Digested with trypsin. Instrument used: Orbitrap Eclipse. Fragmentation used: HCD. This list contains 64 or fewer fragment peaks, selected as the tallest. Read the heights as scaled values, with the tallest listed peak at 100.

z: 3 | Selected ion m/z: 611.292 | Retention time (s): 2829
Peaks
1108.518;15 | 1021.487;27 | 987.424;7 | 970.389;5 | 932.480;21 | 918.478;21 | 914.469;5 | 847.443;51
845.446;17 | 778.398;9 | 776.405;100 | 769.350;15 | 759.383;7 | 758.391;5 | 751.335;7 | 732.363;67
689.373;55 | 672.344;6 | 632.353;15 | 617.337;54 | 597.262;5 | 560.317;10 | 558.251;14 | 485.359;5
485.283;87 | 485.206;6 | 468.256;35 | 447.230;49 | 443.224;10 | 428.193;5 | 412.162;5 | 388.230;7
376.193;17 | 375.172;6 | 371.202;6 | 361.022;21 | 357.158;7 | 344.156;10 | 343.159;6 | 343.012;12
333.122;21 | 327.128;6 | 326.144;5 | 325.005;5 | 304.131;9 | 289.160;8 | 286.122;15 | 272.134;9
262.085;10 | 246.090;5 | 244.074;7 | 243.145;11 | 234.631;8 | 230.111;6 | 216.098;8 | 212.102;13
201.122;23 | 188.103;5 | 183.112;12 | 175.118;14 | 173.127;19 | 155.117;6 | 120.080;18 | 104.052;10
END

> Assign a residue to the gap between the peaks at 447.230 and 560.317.
Gap: 113.087 | Match: leucine or isoleucine (L/I) | Residue mass: 113.084

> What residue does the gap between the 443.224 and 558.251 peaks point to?
Gap: 115.027 | Match: aspartate (D) | Residue mass: 115.027

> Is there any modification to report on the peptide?
None.

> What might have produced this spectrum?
{"NTQVDPNMSLDGLASNR": "99%"}

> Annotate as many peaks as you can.
175.118,y1
289.160,y2
376.193,y3
447.230,y4
560.317,y5
617.337,y6
732.363,y7
845.446,y8
932.480,y9
216.098,b2
344.156,b3
443.224,b4
558.251,b5
769.350,b7
987.424,b9
272.134,y2-NH3
914.469,y9-H2O
326.144,b3-H2O
327.128,b3-NH3
751.335,b7-H2O
970.389,b9-NH3
188.103,a2
333.122,NMS internal
343.159,QVD internal
104.052,imm. M

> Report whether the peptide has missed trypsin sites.
Missed sites: 0.